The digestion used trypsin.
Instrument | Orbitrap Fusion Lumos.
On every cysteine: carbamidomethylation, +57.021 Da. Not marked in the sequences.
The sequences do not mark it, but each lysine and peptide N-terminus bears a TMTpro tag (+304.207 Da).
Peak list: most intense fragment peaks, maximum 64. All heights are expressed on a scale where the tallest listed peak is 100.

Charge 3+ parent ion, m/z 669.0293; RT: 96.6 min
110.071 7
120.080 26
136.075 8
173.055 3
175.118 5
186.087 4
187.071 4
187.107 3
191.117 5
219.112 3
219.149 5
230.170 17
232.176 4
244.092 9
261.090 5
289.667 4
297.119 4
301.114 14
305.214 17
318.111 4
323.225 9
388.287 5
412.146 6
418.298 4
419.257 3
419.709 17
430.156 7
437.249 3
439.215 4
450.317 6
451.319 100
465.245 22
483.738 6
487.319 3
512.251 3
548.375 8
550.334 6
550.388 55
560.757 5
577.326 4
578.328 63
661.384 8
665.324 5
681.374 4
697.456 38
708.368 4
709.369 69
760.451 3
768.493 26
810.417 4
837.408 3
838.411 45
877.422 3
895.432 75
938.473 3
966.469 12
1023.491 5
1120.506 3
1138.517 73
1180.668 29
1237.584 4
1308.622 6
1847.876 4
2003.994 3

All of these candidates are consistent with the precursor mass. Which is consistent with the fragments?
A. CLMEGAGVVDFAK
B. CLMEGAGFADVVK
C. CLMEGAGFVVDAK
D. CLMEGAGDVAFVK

Pick D, CLMEGAGDVAFVK. Compare the matched b and y ions: 8 for A, 9 for B, 8 for C and 14 for D.

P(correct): 99%
Peaks accounted for:
ion	m/z
y1	451.319
b5	895.432
b8	1138.517
b3	709.369
b2	578.328
y2	550.388
b4	838.411
y3	697.456
y4	768.493
imm F	120.080
b1	465.245
tag ion	305.214
int(GAGD)	301.114
b6	966.469
int(AGD)	244.092
a2	550.334
b10	1308.622
int(AF-CO)	191.117
b7	1023.491
int(ME)	261.090
a4	810.417
int(MEG)	318.111
int(EG)	187.071
a3	681.374
b9	1237.584
int(GAG)	186.087
a6	938.473
b8-H2O	1120.506
int(AF)	219.112
a1	437.249
b5-H2O	877.422
int(GD)	173.055